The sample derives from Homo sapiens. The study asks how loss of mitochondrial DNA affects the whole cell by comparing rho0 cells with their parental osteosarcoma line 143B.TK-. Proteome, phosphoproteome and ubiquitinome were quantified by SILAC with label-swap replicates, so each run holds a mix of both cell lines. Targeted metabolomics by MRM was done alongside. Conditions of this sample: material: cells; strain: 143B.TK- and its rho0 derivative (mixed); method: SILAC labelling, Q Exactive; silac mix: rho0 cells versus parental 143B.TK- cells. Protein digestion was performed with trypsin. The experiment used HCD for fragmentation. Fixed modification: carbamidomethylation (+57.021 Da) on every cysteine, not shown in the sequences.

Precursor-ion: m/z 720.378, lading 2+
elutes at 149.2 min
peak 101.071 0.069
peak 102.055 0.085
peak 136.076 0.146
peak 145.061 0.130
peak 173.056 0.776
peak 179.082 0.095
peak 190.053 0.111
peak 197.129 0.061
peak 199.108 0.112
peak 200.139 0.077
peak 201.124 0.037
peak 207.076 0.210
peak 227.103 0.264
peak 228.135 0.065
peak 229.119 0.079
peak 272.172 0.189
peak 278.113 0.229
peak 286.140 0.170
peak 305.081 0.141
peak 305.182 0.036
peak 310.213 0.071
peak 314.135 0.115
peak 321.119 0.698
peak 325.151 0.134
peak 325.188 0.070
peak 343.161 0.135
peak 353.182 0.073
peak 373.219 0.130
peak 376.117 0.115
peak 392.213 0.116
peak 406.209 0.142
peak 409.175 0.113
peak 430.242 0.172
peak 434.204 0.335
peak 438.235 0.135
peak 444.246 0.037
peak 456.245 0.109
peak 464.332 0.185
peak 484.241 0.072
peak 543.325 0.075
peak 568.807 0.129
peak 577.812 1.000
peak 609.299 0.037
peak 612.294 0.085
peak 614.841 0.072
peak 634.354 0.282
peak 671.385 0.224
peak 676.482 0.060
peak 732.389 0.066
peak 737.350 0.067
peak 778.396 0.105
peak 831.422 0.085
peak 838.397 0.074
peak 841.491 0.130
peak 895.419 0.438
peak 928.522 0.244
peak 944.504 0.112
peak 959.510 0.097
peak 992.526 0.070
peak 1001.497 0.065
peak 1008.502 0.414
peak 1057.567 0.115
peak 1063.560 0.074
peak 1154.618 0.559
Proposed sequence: [Carbamyl]-ELPESGIQLGTPR
Chance of being right: 0.99
Modified residues: carbamylation on the N-terminus | Monoisotopic mass: 1438.7416 Da | Bond coverage: 10 of 12 | Protein's organism: Homo sapiens | Precursor neutral mass: 1438.741 Da | Residues whose order the peaks leave open: G6-I7, P12-R13
Labelled peaks: {"y2": 272.17, "y3": 373.22, "y4": 430.24, "y5": 543.33, "y6": 671.39, "y8": 841.49, "y9": 928.52, "y10": 1057.57, "y11": 1154.62, "y11 2+": 577.81, "y12 2+": 634.35, "b1": 173.06, "b2": 286.14, "y11-H2O 2+": 568.81, "a1": 145.06, "internal TP": 199.11, "internal PE": 227.10, "internal PES": 314.14, "internal PESGI": 484.24, "Q immonium": 101.07, "E immonium": 102.06}